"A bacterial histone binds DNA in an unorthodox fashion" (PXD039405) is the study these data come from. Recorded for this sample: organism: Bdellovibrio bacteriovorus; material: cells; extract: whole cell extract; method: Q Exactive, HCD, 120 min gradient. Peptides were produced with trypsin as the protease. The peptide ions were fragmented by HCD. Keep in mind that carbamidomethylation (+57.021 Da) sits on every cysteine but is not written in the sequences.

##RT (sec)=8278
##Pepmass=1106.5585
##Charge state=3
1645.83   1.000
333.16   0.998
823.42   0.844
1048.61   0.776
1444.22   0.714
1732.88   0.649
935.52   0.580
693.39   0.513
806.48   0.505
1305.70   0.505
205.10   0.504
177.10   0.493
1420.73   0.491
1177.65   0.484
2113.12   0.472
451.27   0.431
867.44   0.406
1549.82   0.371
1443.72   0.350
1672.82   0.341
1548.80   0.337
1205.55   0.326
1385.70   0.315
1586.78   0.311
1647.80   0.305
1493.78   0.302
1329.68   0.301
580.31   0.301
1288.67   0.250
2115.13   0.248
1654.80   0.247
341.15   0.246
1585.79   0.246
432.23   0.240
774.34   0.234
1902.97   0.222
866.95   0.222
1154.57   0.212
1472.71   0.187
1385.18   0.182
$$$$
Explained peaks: 451.27 -> y3+, 580.31 -> y4+, 693.39 -> y5+, 806.48 -> y6+, 935.52 -> y7+, 1048.61 -> y8+, 1177.65 -> y9+, 1305.70 -> y10+, 1420.73 -> y11+, 1548.80 -> y13+, 1645.83 -> y14+, 823.42 -> y14++, 1732.88 -> y15+, 866.95 -> y15++, 1902.97 -> y17+, 2113.12 -> y19+, 1443.72 -> y25++, 205.10 -> b2+, 333.16 -> b3+, 432.23 -> b4+, 1205.55 -> b10+, 1472.71 -> b13+, 1585.79 -> b14+, 1672.82 -> b15+, 1288.67 -> y10-NH3+, 1654.80 -> b15-H2O+, 177.10 -> a2+, 341.15 -> int(PGAD), 867.44 -> y15++ isotope, 1444.22 -> y25++ isotope
Sequence: GFQVTQFMEHPLGISPGADQELEILEYLR 0.99
Modifications: none
Chemical formula: C150H229N37O46S
Monoisotopic mass: 3316.6438 Da
Precursor error: +3.0 ppm
Bonds covered: 18 of 28
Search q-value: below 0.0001
Measured neutral mass: 3316.654 Da
Order not fixed by the main ion series: G1-F2, T5-H10, P11-L12, G17-A18, Y27-R29